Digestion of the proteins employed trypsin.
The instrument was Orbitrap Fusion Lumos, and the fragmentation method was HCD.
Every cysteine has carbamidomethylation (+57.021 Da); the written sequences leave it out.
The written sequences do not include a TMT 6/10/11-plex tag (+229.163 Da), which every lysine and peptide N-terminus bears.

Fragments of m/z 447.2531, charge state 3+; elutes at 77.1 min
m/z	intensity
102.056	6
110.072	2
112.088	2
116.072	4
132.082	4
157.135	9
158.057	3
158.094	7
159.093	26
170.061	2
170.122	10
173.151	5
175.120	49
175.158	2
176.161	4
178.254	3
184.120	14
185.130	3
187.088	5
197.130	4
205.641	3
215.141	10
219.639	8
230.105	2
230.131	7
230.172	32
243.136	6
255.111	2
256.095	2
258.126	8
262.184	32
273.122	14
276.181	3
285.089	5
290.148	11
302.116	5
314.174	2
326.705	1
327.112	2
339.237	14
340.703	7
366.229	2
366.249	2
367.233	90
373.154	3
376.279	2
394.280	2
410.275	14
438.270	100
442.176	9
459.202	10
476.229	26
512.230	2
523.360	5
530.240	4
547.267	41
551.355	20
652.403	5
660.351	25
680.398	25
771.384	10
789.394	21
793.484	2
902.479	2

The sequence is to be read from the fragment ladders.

Charge 3+ and m/z 447.2531 put the neutral mass of the precursor at 1338.737 Da.

Stepping through the y ions from the C-terminus, beginning from water plus a proton (19.018):
y1 175.120: +156.102 = R
y2 290.148: +115.028 = D
y3 476.229: +186.081 = W
y4 547.267: +71.038 = A
y5 660.351: +113.084 = L/I
y6 789.394: +129.043 = E
y7 902.479: +113.085 = L/I
Last y ion to MH+: 437.27 = a gap consistent with A + H, after taking off the terminal +229.16

Reading from the N-terminal end, the b series starts at a proton (1.007):
b1 367.233: +366.226 = H with the terminal +229.16
b2 438.270: +71.037 = A
b3 551.355: +113.085 = L/I
b4 680.398: +129.043 = E
b5 793.484: +113.086 = L/I

Match: HAIELAWDR, calculated mass 1338.725 Da. Note that the steps do not separate L from I.

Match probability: 99%
Explained peaks: 175.120 (y1+), 290.148 (y2+), 476.229 (y3+), 547.267 (y4+), 660.351 (y5+), 789.394 (y6+), 902.479 (y7+), 367.233 (b1+), 184.120 (b1++), 438.270 (b2+), 219.639 (b2++), 551.355 (b3+), 276.181 (b3++), 680.398 (b4+), 340.703 (b4++), 793.484 (b5+), 158.094 (y1-NH3+), 273.122 (y2-NH3+), 459.202 (y3-NH3+), 230.105 (y3-NH3++), 530.240 (y4-NH3+), 771.384 (y6-H2O+), 339.237 (a1+), 410.275 (a2+), 523.360 (a3+), 652.403 (a4+), 157.135 (AI-CO internal), 185.130 (AI internal), 215.141 (IE-CO internal), 230.131 (AW-CO internal), 243.136 (IE internal), 258.126 (AW internal), 302.116 (WD internal), 314.174 (AIE internal), 373.154 (AWD internal), 102.056 (immonium E), 110.072 (immonium H), 112.088 (immonium R-NH3), 159.093 (immonium W), 230.172 (intact tag)